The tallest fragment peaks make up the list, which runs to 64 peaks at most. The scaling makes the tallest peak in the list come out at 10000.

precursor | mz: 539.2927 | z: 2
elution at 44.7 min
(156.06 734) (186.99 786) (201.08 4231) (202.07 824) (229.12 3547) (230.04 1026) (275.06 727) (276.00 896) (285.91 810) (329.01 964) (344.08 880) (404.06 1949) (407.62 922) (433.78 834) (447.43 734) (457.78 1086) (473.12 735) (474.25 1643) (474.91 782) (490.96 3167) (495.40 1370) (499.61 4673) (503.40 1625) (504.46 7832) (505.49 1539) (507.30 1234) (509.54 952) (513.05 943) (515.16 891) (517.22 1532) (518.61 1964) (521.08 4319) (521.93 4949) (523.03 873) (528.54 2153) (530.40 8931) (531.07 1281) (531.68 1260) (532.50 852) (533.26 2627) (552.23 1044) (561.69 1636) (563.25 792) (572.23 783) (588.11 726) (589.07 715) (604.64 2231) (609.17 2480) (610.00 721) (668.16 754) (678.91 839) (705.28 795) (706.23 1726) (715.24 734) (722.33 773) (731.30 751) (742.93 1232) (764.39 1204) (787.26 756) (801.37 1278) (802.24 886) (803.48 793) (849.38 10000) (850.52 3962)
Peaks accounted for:
a_2 201.08
b_2 229.12
b_3 285.91
y_4 404.06
b_5 474.25
y_5 490.96
precursor-H2O++ 530.40
y_7 705.28
y_9 849.38
y_9 M+1 850.52
Candidate: DIGSTLSSAVK
Posterior probability: 95%
PTMs: none | Elemental formula: C45H80N12O18 | Calculated monoisotopic mass: 1076.5714 Da | Error: -0.5 ppm | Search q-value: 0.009 | Observed mass: 1076.571 Da

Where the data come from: Proteins were subjected to digestion with trypsin. The fragments were produced by CID. Low-resolution MS/MS; allow 0.5 m/z on fragment masses.